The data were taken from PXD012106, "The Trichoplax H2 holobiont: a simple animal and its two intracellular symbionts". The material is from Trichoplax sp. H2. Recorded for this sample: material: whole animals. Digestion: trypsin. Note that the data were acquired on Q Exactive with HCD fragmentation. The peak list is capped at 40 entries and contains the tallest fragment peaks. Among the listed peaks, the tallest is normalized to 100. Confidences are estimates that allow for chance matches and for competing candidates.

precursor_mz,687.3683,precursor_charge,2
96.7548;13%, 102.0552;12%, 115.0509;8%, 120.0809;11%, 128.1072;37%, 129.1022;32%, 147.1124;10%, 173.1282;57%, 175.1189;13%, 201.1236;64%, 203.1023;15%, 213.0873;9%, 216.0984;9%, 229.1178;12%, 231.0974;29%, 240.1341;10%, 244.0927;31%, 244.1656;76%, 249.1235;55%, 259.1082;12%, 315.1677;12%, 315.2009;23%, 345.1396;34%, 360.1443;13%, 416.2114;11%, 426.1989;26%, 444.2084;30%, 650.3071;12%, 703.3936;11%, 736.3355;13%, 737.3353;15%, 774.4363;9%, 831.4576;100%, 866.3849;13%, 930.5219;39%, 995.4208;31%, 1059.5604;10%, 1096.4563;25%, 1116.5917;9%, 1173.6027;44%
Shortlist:
* VTGGEVGATSSLAPK (high, 99%)
PTMs: none | Formula: C58H100N16O22 | Monoisotopic mass: 1372.7198 Da | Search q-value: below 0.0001
Marked peaks: 102.06 [immonium E], 115.05 [GG internal], 129.10 [y1-H2O], 147.11 [y1], 173.13 [a2], 201.12 [b2], 216.10 [TGG internal], 229.12 [EV internal], 240.13 [b3-H2O], 244.09 [GGE internal], 244.17 [y2], 315.17 [b4], 315.20 [y3], 345.14 [TGGE internal], 416.21 [a5], 426.20 [b5-H2O], 444.21 [b5], 703.39 [y7], 774.44 [y8], 831.46 [y9], 930.52 [y10], 1059.56 [y11], 1116.59 [y12], 1173.60 [y13]